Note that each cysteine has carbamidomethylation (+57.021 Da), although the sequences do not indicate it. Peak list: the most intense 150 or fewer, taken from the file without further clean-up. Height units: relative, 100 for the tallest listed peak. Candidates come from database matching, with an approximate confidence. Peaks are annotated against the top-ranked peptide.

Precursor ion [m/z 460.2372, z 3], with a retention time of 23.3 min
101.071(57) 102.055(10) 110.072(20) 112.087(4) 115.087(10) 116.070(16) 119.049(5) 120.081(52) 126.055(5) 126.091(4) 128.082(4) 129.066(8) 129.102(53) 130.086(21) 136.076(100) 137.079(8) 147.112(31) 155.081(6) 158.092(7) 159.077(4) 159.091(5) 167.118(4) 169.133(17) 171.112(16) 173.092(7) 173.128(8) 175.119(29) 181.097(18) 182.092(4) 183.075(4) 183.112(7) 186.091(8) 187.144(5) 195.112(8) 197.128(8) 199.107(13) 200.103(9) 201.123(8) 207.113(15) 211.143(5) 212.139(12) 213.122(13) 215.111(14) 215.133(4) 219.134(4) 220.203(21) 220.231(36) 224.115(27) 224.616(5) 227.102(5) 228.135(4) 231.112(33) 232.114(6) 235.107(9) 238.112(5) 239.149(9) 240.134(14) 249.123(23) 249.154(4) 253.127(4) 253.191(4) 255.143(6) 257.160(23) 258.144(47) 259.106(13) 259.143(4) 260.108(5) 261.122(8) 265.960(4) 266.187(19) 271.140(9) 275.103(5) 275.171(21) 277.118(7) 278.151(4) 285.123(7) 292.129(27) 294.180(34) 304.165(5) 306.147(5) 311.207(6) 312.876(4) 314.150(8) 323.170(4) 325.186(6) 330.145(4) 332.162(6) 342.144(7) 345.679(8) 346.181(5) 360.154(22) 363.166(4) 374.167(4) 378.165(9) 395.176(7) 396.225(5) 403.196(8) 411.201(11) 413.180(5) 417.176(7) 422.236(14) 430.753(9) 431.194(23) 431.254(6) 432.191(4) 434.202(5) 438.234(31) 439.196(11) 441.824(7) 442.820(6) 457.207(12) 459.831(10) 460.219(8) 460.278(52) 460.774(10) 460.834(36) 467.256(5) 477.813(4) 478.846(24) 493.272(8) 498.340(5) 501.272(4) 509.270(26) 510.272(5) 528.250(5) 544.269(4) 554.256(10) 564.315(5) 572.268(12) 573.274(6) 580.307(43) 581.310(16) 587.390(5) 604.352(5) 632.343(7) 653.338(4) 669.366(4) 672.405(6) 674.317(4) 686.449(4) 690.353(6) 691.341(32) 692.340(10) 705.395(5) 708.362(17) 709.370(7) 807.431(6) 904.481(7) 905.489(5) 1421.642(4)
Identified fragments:
* 147.112 = y1
* 275.171 = y2
* 438.234 = y3
* 509.270 = y4
* 580.307 = y5
* 708.362 = y6
* 807.431 = y7
* 904.481 = y8
* 501.272 = y9 2+
* 277.118 = b2
* 378.165 = b3
* 572.268 = b5
* 129.102 = y1-H2O
* 130.086 = y1-NH3
* 257.160 = y2-H2O
* 258.144 = y2-NH3
* 691.341 = y6-NH3
* 259.106 = b2-H2O
* 360.154 = b3-H2O
* 457.207 = b4-H2O
* 554.256 = b5-H2O
* 102.055 = a1
* 249.123 = a2
* 271.140 = internal-QAA
* 294.180 = internal-PPV
* 325.186 = internal-PVQ
* 363.166 = internal-AYQ
* 396.225 = internal-PVQA
* 422.236 = internal-PPVQ
* 434.202 = internal-QAAY
* 493.272 = internal-PPVQA
* 564.315 = internal-PPVQAA
* 101.071 = immonium Q
* 120.081 = immonium F
* 136.076 = immonium Y
* 137.079 = immonium Y 13C
* 260.108 = b2-H2O 13C
* 510.272 = y4 13C
* 573.274 = b5 13C
* 581.310 = y5 13C
* 692.340 = y6-NH3 13C
* 709.370 = y6 13C
* 905.489 = y8 13C
Likeliest peptide: EFTPPVQAAYQK (99%)
PTMs: none | Chemical formula: C64H95N15O19 | Monoisotopic mass: 1377.6929 Da | Error: -2.2 ppm | Bond coverage: 10 of 11 | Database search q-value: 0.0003 | Observed mass: 1377.690 Da | Order taken from the database: E1-F2

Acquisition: For digestion, trypsin was used. Instrument: Q Exactive HF, HCD.